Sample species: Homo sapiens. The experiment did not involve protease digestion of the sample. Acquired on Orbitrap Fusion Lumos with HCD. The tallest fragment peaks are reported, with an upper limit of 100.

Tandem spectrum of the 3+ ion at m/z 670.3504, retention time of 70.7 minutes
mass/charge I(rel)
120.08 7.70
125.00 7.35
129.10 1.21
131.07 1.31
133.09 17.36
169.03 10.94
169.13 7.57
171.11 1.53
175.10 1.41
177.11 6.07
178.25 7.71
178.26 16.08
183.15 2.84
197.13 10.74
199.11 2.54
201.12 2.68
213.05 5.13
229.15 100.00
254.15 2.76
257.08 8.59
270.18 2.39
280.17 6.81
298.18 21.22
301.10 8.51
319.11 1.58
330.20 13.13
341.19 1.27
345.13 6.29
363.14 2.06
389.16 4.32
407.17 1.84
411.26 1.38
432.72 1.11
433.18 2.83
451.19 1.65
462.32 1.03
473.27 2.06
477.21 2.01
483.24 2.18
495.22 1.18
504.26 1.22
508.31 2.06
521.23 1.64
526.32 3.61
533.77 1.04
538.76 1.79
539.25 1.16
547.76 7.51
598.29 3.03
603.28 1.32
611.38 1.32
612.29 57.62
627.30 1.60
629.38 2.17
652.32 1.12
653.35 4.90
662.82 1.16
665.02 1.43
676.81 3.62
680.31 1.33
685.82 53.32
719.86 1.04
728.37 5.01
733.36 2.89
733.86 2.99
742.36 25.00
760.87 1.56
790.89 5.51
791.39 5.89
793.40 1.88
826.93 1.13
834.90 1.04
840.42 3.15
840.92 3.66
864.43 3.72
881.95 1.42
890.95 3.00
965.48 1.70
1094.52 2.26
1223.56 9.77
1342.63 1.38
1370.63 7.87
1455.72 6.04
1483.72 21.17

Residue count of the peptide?
It has 18 residues.

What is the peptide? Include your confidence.
HGERAELATEEFLPVTPI
Estimated confidence: 99%
Other contenders: -

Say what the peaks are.
120.08 immonium F; 169.13 internal-PV-CO; 171.11 internal-TP-CO; 197.13 internal-PV; 199.11 internal-TP; 201.12 internal-VT; 229.15 y2+; 280.17 internal-PVT-H2O; 298.18 internal-PVT; 330.20 y3+; 411.26 y4-H2O+; 432.72 b8++; 483.24 b9++; 508.31 y5-H2O+; 526.32 y5+; 538.76 b10-H2O++; 539.25 b10-NH3++; 547.76 b10++; 603.28 b11-H2O++; 612.29 b11++; 652.32 a6+; 676.81 b12-H2O++; 680.31 b6+; 685.82 b12++; 733.36 b13-H2O++; 733.86 b13-H2O++ iso1; 742.36 b13++; 790.89 b14++; 791.39 b14++ iso1; 793.40 b7+; 840.42 b15++; 840.92 b15++ iso1; 864.43 b8+; 881.95 b16-H2O++; 890.95 b16++; 965.48 b9+; 1094.52 b10+; 1223.56 b11+; 1342.63 a12+; 1370.63 b12+; 1455.72 a13+; 1483.72 b13+

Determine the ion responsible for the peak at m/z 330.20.
Peak m/z 330.20 -> y3+: the last 3 residues (TPI), charge 1+.